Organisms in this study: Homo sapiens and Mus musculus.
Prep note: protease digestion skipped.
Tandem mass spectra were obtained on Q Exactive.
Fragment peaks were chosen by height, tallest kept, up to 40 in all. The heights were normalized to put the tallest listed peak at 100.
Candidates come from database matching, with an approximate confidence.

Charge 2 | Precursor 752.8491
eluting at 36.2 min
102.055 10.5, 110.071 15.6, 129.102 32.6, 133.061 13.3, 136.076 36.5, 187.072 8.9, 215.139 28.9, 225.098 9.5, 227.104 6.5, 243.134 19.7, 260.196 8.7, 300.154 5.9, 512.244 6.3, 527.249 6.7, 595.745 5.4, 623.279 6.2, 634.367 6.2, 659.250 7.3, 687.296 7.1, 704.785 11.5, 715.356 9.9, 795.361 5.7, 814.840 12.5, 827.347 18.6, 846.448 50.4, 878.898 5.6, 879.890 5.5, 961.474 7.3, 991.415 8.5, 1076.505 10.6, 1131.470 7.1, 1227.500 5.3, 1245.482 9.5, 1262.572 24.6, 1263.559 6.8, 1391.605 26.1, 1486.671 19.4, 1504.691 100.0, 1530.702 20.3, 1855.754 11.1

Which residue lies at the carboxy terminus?
Leucine or isoleucine (L/I).

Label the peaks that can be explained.
102.055 immonium E | 215.139 a2 | 243.134 b2 | 260.196 y2 | 300.154 b3 | 623.279 y11-NH3++ | 634.367 y5 | 659.250 b6 | 687.296 b12++ | 715.356 int PDRSMK | 846.448 y7 | 961.474 y8 | 1076.505 y9 | 1227.500 b11-H2O | 1262.572 y11 | 1391.605 y12 | 1504.691 precursor

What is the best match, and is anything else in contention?
LEGEDDPDRSMKL
Est. probability: 0.99

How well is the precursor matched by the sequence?
m/z (calc) = 752.8510; error = -2.6 ppm.

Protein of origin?
Chromogranin-A (Chga, P26339, Mus musculus), residues 374 to 386.